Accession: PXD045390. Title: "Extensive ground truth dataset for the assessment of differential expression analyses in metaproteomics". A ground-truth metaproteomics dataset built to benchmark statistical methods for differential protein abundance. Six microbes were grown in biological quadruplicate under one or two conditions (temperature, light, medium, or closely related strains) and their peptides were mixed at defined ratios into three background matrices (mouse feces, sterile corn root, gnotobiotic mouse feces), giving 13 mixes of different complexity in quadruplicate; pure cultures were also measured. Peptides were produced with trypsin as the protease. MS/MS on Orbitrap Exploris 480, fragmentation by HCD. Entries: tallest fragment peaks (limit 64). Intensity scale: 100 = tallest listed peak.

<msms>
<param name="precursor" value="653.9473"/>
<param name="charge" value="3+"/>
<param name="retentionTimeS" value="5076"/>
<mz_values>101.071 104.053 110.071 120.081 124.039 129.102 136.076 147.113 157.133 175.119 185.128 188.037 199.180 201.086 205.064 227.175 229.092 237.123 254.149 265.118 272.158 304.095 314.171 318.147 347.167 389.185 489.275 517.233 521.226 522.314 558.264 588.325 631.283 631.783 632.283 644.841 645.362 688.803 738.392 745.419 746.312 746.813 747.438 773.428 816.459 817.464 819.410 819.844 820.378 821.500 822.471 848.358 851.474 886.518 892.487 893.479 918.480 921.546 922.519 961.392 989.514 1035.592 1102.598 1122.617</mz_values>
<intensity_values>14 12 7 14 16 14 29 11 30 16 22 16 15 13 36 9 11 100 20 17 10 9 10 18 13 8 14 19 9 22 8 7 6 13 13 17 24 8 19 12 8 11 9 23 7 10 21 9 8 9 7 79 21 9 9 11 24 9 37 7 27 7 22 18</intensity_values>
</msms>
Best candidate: TYGFDDIDGSRPDC(+57.02)WR
Confidence: 0.65
Could also be: TYGFDDLDGSRPDC(+57.02)WR, probability 0.35
Precursor neutral mass: 1958.820 Da
Matched peaks for the leading candidate:
immonium F	120.081
immonium Y	136.076
y1	175.119
a2	237.123
b2	265.118
y8^2	517.233
y3	521.226
y10^2	631.283
y11^2	688.803
y12^2	746.312
y12^2 M+1	746.813
y13^2	819.844
y14^2	848.358
Another precursor seems to contribute: MGDVADDKEILGAGVSGGLR/3 at m/z 654.00, with b3 304.095, y5 489.275, y7 645.362, y9 773.428, b9 961.392